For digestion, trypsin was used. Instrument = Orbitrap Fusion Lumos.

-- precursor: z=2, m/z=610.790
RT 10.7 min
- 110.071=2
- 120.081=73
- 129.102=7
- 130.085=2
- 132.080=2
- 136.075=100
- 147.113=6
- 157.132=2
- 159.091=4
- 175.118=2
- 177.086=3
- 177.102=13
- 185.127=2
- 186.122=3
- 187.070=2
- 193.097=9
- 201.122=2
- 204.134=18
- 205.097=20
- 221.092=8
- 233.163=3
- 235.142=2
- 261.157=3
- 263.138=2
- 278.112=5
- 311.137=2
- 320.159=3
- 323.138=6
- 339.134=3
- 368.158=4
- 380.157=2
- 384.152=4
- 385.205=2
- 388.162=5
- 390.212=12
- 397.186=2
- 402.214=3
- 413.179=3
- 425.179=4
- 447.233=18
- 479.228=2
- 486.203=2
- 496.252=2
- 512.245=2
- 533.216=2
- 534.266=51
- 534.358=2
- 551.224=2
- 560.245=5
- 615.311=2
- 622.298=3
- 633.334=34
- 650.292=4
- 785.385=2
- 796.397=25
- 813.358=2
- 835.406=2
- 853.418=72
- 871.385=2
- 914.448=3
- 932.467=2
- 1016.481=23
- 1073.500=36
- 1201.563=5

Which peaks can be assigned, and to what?
136.075 [imm. Y]; 120.081 [imm. F]; 853.418 [y8]; 534.266 [y5]; 1073.500 [y10]; 633.334 [y6]; 796.397 [y7]; 1016.481 [y9]; 205.097 [b2]; 204.134 [y2]; 447.233 [y4]; 177.102 [a2]; 390.212 [y3]; 193.097 [int. GY-CO]; 221.092 [int. GY]; 129.102 [y1-H2O]; 147.113 [y1]; 278.112 [int. GYG]; 388.162 [int. SGWG]; 159.091 [imm. W]; 425.179 [b4]; 384.152 [int. YGY]; 368.158 [b3]; 186.122 [y2-H2O]; 320.159 [int. GYV]; 235.142 [int. YV-CO]; 130.085 [y1-NH3]; 813.358 [b8-H2O]; 397.186 [a4]; 835.406 [y8-H2O]; 263.138 [int. YV]

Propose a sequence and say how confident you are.
FGYGYVSGWGK [almost certain, 99%]

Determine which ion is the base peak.
Peak m/z 136.075 -> imm. Y: the immonium ion of tyrosine.